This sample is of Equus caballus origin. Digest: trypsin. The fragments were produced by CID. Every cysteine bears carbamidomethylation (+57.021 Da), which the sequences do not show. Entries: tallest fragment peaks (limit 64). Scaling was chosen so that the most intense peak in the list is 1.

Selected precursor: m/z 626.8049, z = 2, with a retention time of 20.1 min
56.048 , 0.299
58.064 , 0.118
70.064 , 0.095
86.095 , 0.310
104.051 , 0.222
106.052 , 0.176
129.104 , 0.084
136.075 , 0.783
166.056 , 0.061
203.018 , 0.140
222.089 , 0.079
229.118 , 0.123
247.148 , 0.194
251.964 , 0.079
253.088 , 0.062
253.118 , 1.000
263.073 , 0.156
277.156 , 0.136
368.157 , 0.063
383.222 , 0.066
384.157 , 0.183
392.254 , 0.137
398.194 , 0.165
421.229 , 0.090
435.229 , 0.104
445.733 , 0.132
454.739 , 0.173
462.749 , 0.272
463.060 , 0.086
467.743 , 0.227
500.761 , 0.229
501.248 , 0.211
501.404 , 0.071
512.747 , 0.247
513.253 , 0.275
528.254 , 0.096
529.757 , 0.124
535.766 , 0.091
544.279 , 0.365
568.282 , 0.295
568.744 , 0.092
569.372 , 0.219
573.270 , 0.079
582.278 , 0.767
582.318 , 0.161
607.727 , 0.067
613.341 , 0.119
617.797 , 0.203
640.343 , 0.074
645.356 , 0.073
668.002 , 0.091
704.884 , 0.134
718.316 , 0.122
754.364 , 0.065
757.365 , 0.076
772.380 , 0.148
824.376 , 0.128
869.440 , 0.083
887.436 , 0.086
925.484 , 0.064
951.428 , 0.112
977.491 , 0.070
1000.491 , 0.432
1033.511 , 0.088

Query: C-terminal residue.
A (alanine).

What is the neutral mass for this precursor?
Computed: 1251.595 Da. Method: (m/z − 1.00728) × 2.

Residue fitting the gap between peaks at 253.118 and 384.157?
Gap: 131.039 | Match: methionine (M) | Residue mass: 131.040

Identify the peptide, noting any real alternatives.
LDHKFDLMYA
Reliability: 95%

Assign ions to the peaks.
86.10 [imm L/I]; 104.05 [imm M]; 136.08 [imm Y]; 229.12 [b2]; 253.12 [y2]; 384.16 [y3]; 435.23 [b7++]; 512.75 [y8++]; 513.25 [y8++ 13C]; 528.25 [internal DHKF]; 573.27 [b9-H2O++]; 582.28 [b9++]; 617.80 [precursor-H2O++]; 869.44 [b7]; 887.44 [y7]; 1000.49 [b8]

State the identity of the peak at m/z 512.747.
m/z 512.747 = y8++; the last 8 residues (HKFDLMYA), charge 2+.

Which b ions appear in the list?
b2, b7, b8 and b9.

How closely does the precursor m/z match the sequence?
Error in ppm: -0.4 (calculated m/z 626.8052).

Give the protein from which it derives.
Uncharacterized protein (A0A3Q2HRV1), residues 650 to 659; number of other genes with the same peptide: 11.